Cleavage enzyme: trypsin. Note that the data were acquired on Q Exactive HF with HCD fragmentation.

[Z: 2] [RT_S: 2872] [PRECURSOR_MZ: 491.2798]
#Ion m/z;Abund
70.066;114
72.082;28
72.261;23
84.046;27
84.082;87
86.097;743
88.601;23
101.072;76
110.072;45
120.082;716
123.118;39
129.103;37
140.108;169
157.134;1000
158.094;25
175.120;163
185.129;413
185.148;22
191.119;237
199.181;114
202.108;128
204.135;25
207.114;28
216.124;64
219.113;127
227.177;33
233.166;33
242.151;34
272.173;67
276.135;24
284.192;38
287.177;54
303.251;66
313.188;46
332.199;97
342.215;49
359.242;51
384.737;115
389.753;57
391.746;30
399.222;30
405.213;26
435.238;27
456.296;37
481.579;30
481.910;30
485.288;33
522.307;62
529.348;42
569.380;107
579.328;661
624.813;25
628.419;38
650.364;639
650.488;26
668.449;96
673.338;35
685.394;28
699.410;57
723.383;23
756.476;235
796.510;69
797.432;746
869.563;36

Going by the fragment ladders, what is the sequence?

The precursor at m/z 491.2798, charge 2+, has a neutral mass of 980.545 Da.

y ladder, starting at 19.018 for water plus a proton, read from the C-terminus:
y1 175.120: +156.102 = R
y ion 359.242: +184.122 = a gap (could be A + L/I, in either order)
y ion 522.307: +163.065 = Y
y ion 579.328: +57.021 = G
y ion 650.364: +71.036 = A
y ion 797.432: +147.068 = F
The gap from the last y ion to the whole peptide (MH+) is 184.12, which corresponds to a gap (could be A + L/I, in either order)

In the b series, reading runs from the N-terminus and begins at a proton (1.007):
b2 185.129: +184.122 = a gap (could be A + L/I, in either order)
b3 332.199: +147.070 = F

Result: [184.122 Da]FAGY[184.122 Da]R, incomplete where a mass is shown.

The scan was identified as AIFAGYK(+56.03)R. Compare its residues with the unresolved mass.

The gap of 184.122 is AI, calculated 184.121.
The gap of 184.122 is K(+56.03), calculated 184.121.
The whole peptide comes to 980.544 Da, against 980.545 measured.

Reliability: 90%
Marked peaks:
imm. L/I	86.10
imm. F	120.08
a2	157.13
y1-NH3	158.09
y1	175.12
b2	185.13
internal FA-CO	191.12
internal FA	219.11
internal FAG	276.14
b3	332.20
y2-NH3	342.22
y2	359.24
y6²⁺	399.22
internal GYK(+56.03)	405.21
y3	522.31
y4	579.33
y5	650.36
y6	797.43